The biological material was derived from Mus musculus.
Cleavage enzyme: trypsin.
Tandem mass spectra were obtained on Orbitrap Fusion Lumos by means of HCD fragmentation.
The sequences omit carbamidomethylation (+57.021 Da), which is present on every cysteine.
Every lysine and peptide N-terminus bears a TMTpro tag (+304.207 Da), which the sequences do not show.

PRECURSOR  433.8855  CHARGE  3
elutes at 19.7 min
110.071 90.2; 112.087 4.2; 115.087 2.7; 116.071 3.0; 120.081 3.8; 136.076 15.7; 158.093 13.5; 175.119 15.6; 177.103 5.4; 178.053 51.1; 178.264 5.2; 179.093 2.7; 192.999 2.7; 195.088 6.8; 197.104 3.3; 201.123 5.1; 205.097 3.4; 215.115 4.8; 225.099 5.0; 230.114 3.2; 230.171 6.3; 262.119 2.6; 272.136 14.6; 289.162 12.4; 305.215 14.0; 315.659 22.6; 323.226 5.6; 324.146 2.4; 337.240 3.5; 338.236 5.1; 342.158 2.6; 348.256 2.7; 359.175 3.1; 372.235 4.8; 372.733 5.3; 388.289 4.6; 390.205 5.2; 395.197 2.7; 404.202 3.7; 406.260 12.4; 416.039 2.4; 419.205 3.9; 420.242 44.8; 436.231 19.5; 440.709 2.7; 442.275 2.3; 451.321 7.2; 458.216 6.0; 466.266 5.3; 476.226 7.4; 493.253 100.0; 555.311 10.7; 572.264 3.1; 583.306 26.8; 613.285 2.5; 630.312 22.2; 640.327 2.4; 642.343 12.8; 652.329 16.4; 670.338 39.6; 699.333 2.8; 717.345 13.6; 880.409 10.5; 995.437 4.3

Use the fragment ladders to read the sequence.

Precursor: m/z 433.8855; charge: 3+; neutral mass: 1298.635 Da.

Here is the y series, read from the C-terminus and starting from water plus a proton (19.018):
y1 175.119: +156.101 = R
y ion 289.162: +114.043 = a mass that would fit N, or G + G
y ion 436.231: +147.069 = F
y ion 493.253: +57.022 = G
y ion 630.312: +137.059 = H
y ion 717.345: +87.033 = S
y ion 880.409: +163.064 = Y
Delta mass, final y ion to intact peptide (MH+): 419.23 = D with the terminal +304.21

The b series is read from the N-terminus and starts from a proton (1.007):
b1 420.242: +419.235 = D with the terminal +304.21
b2 583.306: +163.064 = Y
b3 670.338: +87.032 = S

What the steps support is DYSHGF[gap 114.043]R; they leave the rest open.

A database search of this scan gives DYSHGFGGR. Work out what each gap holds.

114.043: GG, 114.043 by calculation
Calculated mass 1298.633 Da; observed 1298.635 Da.

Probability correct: 0.99
Ions assigned: imm H (110.071) | imm R-NH3 (112.087) | imm F (120.081) | imm Y (136.076) | y(1)-NH3+ (158.093) | y(1)+ (175.119) | int GF-CO (177.103) | int HG (195.088) | int SH-CO (197.104) | int GF (205.097) | y(2)-NH3+ (215.115) | int SH (225.099) | int GFG (262.119) | y(3)-NH3+ (272.136) | y(3)+ (289.162) | intact tag (305.215) | y(6)++ (315.659) | int HGF (342.158) | y(7)++ (359.175) | b(4)-H2O++ (395.197) | b(4)++ (404.202) | y(4)-NH3+ (419.205) | b(1)+ (420.242) | y(4)+ (436.231) | y(8)++ (440.709) | y(5)-NH3+ (476.226) | y(5)+ (493.253) | a(2)+ (555.311) | b(2)+ (583.306) | y(6)-NH3+ (613.285) | y(6)+ (630.312) | a(3)+ (642.343) | b(3)-H2O+ (652.329) | b(3)+ (670.338) | y(7)-H2O+ (699.333) | y(7)+ (717.345) | y(8)+ (880.409)